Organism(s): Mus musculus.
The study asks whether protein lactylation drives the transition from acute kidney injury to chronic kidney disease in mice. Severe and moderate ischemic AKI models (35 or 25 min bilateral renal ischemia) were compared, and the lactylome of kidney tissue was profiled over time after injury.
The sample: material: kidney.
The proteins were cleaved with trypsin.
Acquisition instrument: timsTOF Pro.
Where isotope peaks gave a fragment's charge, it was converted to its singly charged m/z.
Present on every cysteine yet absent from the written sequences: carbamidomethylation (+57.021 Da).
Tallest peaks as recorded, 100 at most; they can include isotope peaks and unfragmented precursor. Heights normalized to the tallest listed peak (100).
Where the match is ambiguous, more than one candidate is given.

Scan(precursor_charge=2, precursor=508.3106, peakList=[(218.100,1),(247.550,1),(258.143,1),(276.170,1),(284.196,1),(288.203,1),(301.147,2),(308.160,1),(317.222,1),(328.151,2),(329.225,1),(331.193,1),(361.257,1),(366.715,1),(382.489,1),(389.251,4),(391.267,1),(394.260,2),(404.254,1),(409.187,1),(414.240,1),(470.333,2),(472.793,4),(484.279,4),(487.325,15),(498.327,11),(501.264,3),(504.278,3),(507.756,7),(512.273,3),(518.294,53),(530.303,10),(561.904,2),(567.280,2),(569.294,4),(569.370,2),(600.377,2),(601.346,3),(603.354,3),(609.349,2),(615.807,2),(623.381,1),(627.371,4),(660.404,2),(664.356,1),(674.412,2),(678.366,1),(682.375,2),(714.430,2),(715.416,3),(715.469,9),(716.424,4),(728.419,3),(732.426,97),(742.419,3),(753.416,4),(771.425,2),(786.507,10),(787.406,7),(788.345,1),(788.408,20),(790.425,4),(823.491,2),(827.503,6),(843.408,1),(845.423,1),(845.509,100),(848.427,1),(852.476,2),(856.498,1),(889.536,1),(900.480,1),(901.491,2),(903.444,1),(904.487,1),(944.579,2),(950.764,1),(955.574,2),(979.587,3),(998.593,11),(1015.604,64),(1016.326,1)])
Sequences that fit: {"AVIK(hib)ETLR": "fairly high"}
Modified residues: hydroxyisobutyrylation on K4
Formula: C45H82N12O14
Mass error: -0.7 ppm
Intensity explained: 54%
Backbone bonds with an ion: 6 of 7
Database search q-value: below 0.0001
Source protein: Sterol 26-hydroxylase, mitochondrial (Cyp27a1, Q9DBG1)
Protein positions: 390-397
Taxon: Mus musculus
Assigned peaks: 284.196 b3+, 288.203 y2+, 366.715 y5++, 389.251 y3+, 470.333 a4+, 472.793 y7++, 498.327 b4+, 501.264 y4-NH3+, 518.294 y4+, 627.371 b5+, 728.419 b6+, 732.426 y5+, 823.491 b7-H2O+, 827.503 y6-H2O+, 845.509 y6+, 944.579 y7+